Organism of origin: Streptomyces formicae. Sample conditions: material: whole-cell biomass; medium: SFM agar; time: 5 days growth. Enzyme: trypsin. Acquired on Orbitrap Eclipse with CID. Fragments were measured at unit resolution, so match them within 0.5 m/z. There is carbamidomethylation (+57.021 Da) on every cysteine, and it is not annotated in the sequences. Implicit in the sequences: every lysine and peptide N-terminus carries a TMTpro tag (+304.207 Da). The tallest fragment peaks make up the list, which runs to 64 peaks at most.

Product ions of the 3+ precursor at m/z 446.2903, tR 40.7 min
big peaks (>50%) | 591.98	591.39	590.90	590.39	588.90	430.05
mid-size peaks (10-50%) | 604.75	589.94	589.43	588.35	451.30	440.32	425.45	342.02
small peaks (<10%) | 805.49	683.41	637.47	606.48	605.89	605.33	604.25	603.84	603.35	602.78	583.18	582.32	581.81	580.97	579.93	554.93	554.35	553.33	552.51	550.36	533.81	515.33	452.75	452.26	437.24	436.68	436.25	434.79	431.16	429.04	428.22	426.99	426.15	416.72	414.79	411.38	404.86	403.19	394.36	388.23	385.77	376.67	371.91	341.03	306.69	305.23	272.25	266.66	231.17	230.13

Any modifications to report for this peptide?
Nope.

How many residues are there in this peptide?
The peptide has 7 residues.

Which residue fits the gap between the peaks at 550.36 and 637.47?
Gap: 87.11 | Match: serine (S) | Residue mass: 87.03

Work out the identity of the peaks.
y_1 +K 451.30 | y_2 +V 550.36 | y_3 +S 637.47 | y_5 +PA 805.49 | b_6-18(2+) 434.79 | precursor-18(3+) 440.32 | y_1 M+1 452.26

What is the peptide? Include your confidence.
RAPASVK
Match confidence: 98%
Other possibilities: none

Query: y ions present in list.
y1, y2, y3 and y5.